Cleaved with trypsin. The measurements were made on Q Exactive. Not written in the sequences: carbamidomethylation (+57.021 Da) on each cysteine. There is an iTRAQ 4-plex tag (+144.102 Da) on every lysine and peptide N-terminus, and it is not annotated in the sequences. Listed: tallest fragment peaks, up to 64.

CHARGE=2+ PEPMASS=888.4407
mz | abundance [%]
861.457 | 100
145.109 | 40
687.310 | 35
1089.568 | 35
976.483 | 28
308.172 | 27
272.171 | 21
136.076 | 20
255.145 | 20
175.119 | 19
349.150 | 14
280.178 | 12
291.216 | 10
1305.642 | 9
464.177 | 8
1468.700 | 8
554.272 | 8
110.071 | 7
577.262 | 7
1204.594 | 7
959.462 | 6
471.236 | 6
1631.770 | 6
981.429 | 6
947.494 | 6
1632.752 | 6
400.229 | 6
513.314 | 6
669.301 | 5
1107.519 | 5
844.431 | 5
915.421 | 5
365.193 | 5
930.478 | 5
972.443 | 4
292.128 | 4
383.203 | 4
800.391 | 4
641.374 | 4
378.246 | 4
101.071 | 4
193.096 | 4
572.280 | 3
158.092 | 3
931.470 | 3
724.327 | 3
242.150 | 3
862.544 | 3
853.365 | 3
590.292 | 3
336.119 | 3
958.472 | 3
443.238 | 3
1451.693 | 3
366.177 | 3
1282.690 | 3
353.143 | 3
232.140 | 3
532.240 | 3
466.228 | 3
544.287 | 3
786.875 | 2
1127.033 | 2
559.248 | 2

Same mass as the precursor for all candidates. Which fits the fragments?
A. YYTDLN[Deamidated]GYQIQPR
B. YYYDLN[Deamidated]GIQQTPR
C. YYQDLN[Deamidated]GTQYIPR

A = YYTDLN[Deamidated]GYQIQPR. b and y ions matched to peaks: 18 for A, 7 for B and 6 for C.

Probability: 99%
Annotated peaks: 175.119 -> y1; 272.171 -> y2; 400.229 -> y3; 513.314 -> y4; 641.374 -> y5; 861.457 -> y7; 976.483 -> y8; 1089.568 -> y9; 1204.594 -> y10; 1305.642 -> y11; 1468.700 -> y12; 308.172 -> b1; 471.236 -> b2; 572.280 -> b3; 687.310 -> b4; 800.391 -> b5; 915.421 -> b6; 972.443 -> b7; 158.092 -> y1-NH3; 255.145 -> y2-NH3; 383.203 -> y3-NH3; 844.431 -> y7-NH3; 959.462 -> y8-NH3; 554.272 -> b3-H2O; 669.301 -> b4-H2O; 280.178 -> a1; 443.238 -> a2; 544.287 -> a3; 242.150 -> int(QI); 292.128 -> int(YQ); 336.119 -> int(N[Deamidated]GY); 349.150 -> int(GYQ); 464.177 -> int(N[Deamidated]GYQ); 101.071 -> imm(Q); 136.076 -> imm(Y); 145.109 -> cleaved tag